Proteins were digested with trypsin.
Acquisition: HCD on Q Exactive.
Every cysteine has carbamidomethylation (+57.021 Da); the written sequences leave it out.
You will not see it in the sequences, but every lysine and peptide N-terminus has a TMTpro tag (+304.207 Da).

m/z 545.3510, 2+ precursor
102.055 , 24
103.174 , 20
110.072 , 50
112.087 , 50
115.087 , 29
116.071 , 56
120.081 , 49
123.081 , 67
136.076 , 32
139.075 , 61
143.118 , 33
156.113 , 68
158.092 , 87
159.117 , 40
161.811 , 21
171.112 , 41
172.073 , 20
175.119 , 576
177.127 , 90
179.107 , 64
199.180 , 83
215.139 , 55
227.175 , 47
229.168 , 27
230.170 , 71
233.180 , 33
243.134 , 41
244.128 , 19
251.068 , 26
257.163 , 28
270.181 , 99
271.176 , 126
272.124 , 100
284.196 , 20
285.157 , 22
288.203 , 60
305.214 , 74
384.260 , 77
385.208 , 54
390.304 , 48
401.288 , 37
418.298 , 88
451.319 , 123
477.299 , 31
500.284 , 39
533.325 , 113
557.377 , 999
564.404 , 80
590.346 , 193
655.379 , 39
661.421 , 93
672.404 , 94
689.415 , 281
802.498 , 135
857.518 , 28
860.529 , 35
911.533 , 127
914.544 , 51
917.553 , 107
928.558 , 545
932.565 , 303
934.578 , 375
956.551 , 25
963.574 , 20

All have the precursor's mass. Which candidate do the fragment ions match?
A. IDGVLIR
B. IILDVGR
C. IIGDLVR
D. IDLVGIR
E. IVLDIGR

Answer: A (IDGVLIR). How many b and y ions does each candidate match? 10 for A, 3 for B, 3 for C, 7 for D and 3 for E.

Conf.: 99%
Peaks accounted for:
immonium R-NH3: 112.087
y1-NH3: 158.092
y1: 175.119
int(LI-CO): 199.180
int(LI): 227.175
int(GVL): 270.181
y2-NH3: 271.176
int(DGV): 272.124
y2: 288.203
whole tag: 305.214
y3-NH3: 384.260
int(DGVL): 385.208
a1: 390.304
y3: 401.288
b1: 418.298
b2: 533.325
y5: 557.377
b3: 590.346
y6-NH3: 655.379
a4: 661.421
y6: 672.404
b4: 689.415
b5: 802.498